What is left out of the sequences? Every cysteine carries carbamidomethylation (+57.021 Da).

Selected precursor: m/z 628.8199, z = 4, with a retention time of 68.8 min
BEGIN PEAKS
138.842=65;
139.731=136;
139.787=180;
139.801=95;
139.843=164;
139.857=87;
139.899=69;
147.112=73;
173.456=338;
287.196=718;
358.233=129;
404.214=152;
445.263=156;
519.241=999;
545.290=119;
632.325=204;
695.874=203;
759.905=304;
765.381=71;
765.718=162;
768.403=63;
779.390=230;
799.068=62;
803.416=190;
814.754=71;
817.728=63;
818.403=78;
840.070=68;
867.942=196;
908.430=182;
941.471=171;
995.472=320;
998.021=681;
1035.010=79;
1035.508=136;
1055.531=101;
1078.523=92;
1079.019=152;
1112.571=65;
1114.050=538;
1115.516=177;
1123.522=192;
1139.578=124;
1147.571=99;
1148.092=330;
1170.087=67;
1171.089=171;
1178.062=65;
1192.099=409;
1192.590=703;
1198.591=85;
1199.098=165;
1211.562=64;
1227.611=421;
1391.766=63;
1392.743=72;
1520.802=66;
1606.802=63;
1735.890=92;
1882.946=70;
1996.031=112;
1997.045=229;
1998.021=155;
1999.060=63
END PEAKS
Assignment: TTSPDLFESQSLTSASSKPSSARK (0.99)
Modified residues: none; Monoisotopic mass: 2511.2453 Da; Share of listed intensity explained: 63%; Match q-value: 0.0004; Species: Mus musculus; Observed mass: 2511.250 Da; Order not shown by the fragments: S3-P4, S11-T13, S14-S20
Fragment matches:
- 147.112: y1+
- 287.196: z2+
- 358.233: z3+
- 404.214: c4+
- 445.263: z4+
- 519.241: c5+
- 545.290: z11++
- 632.325: c6+
- 695.874: z14++
- 759.905: z15++
- 765.381: z22+++
- 765.718: z22+++ iso1
- 779.390: c7+
- 799.068: z23+++
- 803.416: z16++
- 867.942: z17++
- 908.430: c8+
- 941.471: z18++
- 995.472: c9+
- 998.021: z19++
- 1035.010: c20++
- 1035.508: c20++ iso1
- 1055.531: z20++
- 1078.523: c21++
- 1079.019: c21++ iso1
- 1114.050: c22++
- 1123.522: c10+
- 1147.571: z22++
- 1192.099: c23++
- 1735.890: z17+H+
- 1882.946: z18+H+
- 1996.031: z19+H+
- 1997.045: z19+H+ iso1

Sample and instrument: Sample from Mus musculus. Synaptosomes/microsomes isolated by sucrose-gradient centrifugation, cross-linked with 1 mM DSSO, reduced, alkylated, Lys-C/trypsin digested, SCX fractionated; C18 reversed-phase LC on Orbitrap with CID-MS2-MS3-ETD-MS2 acquisition. Sample conditions: run type: fraction series; strain: C57BL/6; material: cerebellum; extract: synaptosome fraction; treatment: DSSO cross-linking; fraction: SCX fraction 17. Protease used: trypsin. Instrument used: LTQ Orbitrap Elite. Fragmentation used: ETD.